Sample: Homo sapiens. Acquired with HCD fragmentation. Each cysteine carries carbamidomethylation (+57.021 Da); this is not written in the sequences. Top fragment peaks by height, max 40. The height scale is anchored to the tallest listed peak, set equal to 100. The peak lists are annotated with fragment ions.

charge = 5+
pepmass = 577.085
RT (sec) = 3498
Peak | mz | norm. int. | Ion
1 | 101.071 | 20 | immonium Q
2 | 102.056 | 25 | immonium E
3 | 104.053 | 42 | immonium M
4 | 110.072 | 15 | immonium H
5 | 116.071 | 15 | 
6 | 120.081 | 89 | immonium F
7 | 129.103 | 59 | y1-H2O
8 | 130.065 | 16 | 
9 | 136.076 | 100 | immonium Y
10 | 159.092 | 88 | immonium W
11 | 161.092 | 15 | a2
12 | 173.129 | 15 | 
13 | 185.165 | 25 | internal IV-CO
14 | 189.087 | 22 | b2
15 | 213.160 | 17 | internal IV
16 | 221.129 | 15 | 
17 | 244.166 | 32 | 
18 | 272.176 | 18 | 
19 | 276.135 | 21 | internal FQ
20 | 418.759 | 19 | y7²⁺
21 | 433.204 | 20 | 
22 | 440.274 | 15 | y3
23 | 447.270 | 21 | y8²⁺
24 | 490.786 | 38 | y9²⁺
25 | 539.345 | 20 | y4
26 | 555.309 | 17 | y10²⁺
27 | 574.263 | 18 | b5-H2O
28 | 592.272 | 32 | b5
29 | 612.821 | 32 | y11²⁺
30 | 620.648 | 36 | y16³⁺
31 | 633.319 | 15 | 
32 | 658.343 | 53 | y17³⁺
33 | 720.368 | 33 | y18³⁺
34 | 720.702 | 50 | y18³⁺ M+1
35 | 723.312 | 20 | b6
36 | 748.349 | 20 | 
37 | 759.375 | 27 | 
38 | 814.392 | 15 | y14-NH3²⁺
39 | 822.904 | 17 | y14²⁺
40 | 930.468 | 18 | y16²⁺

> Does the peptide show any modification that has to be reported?
No modification to report.

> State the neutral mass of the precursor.
2880.389 Da, i.e. (m/z − 1.00728) × 5.

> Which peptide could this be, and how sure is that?
STFQQMWISKQEYDESGPSIVHRK
Match confidence: very strong, 99%
Could also be: none